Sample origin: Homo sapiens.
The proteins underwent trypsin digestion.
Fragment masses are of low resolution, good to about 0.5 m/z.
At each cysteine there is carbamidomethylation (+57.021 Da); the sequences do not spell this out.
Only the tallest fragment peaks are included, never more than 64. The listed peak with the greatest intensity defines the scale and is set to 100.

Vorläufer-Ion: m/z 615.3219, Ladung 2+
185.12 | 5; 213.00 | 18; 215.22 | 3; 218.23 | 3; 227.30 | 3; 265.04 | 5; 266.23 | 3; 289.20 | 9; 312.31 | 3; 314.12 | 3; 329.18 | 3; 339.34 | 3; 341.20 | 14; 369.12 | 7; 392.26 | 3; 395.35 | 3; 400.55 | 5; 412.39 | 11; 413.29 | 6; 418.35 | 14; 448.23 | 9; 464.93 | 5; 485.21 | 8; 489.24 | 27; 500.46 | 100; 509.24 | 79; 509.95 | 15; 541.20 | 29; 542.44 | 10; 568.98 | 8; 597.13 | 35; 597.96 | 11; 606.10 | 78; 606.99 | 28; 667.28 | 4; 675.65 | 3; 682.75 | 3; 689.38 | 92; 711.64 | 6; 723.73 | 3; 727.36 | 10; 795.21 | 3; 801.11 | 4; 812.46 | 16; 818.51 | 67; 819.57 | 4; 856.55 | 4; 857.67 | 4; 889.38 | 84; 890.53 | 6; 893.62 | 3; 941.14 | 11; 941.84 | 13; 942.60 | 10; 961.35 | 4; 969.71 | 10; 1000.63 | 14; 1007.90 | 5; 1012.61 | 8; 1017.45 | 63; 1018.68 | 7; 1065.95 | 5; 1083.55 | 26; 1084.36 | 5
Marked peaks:
218.23: y2
289.20: y3
418.35: y4
489.24: y5
689.38: y7
818.51: y8
889.38: y9
1017.45: y10
509.24: y10^2
213.00: b2
341.20: b3
412.39: b4
541.20: b5
812.46: b8
1012.61: b10
1083.55: b11
500.46: y10-18^2
395.35: b4-17
185.12: a2
606.10: precursor-18^2
819.57: y8+i
890.53: y9+i
1084.36: b11+i
ID: IVQAEGE[+14.0157]AEAAK
How sure: 85%
Molecular formula: C52H88N14O20
Matched intensity: 71%
Cleavages seen: 9 of 11
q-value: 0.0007
Taxon: Homo sapiens
Observed mass: 1228.629 Da